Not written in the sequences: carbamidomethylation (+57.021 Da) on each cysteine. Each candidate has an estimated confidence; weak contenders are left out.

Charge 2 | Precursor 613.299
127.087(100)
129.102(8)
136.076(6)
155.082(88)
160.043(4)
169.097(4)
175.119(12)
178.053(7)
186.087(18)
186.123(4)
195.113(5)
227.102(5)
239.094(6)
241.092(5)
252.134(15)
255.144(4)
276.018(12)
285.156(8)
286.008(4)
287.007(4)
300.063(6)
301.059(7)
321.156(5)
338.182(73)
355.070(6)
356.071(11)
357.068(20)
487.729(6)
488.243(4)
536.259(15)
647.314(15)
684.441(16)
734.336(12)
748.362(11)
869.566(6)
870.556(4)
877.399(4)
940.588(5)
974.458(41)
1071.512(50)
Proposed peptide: GPPPETPPDYR
Confidence: very strong
Alternatives: none
Elemental formula: C55H80N14O18 | Calculated monoisotopic mass: 1224.5775 Da | Matched intensity: 71% | Backbone bonds with an ion: 7 of 10 | From protein: Radial spike protein 8 (RSP8, Q27YU6) | Protein positions: 355-365 | Species: Chlamydomonas reinhardtii | Precursor neutral mass: 1224.583 Da | Residues whose order the peaks leave open: G1-P2, P7-D9
Peaks accounted for:
127.087(100) a2+
129.102(8) ?
136.076(6) imm Y
155.082(88) b2+
160.043(4) ?
169.097(4) ?
175.119(12) y1+
178.053(7) ?
186.087(18) ?
186.123(4) ?
195.113(5) int PP
227.102(5) int PE
239.094(6) ?
241.092(5) ?
252.134(15) b3+
255.144(4) ?
276.018(12) ?
285.156(8) ?
286.008(4) ?
287.007(4) ?
300.063(6) ?
301.059(7) ?
321.156(5) y2-NH3+
338.182(73) y2+
355.070(6) ?
356.071(11) ?
357.068(20) ?
487.729(6) y8++
488.243(4) ?
536.259(15) y9++
647.314(15) y5+
684.441(16) ?
734.336(12) ?
748.362(11) y6+
869.566(6) ?
870.556(4) ?
877.399(4) y7+
940.588(5) ?
974.458(41) y8+
1071.512(50) y9+

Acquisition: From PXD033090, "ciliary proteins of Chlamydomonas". Material from Chlamydomonas reinhardtii was analysed. Recorded for this sample: strain: 21gr (CC-1690, mt+); genotype: wild type; material: cilia. Proteolysis was carried out with trypsin. Recorded with HCD fragmentation (instrument: Q Exactive HF).